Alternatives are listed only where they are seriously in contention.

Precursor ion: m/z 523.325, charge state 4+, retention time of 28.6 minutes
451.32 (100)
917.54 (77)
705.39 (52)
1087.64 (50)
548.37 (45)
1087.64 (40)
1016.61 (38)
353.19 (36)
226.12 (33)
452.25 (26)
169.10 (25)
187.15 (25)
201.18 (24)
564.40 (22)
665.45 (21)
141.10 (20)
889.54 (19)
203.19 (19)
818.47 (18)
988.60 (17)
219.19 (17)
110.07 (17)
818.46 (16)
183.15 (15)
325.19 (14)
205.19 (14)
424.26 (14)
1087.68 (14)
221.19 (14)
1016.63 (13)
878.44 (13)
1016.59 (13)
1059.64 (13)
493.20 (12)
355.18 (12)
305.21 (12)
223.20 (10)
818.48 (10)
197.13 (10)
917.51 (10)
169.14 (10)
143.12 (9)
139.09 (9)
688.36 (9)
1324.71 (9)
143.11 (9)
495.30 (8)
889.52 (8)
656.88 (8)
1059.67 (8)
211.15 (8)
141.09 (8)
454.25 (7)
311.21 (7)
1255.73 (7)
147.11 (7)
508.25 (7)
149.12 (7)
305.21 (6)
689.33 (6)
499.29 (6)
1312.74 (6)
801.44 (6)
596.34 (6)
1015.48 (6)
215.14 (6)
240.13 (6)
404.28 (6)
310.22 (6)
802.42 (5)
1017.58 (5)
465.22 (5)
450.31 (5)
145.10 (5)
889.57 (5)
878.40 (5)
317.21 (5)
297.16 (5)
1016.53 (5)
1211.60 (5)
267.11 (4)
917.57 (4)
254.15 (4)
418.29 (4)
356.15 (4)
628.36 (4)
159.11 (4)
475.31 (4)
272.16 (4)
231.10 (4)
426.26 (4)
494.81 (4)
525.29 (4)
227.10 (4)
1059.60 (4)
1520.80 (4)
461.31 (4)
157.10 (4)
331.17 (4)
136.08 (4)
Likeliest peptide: [+304.2054]-REDLVVAPAGITLK[+304.2054] [99%]
Modified residues: an iTRAQ 8-plex tag on the N-terminus and an iTRAQ 8-plex tag on K14
Intensity explained: 35%
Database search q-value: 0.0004
Source protein: Inosine-5'-monophosphate dehydrogenase (IMPDH2, A0ABI8ASS7)
Residues: 182-195
Protein's organism: Felis catus
Observed mass: 2089.271 Da
Residues whose order the peaks leave open: E2-D3, P8-A9
Identified fragments: {"y1": 451.32, "b5": 917.54, "b3": 705.39, "b7": 1087.64, "b6": 1016.61, "y2": 564.40, "y3": 665.45, "a5": 889.54, "b4": 818.47, "whole tag": 305.21, "b3-NH3": 688.36, "b10++": 656.88, "b9": 1255.73, "b10": 1312.74, "b4-NH3": 801.44, "int APA": 240.13, "y6-NH3": 889.57, "int APAG": 297.16, "b9++": 628.36, "b1": 461.31}

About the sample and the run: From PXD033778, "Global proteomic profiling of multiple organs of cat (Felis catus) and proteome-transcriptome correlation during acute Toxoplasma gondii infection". The material is from Felis catus. The sample: time: 7 days post-infection. Enzyme used for proteolysis: trypsin. Note that the instrument was TripleTOF 5600.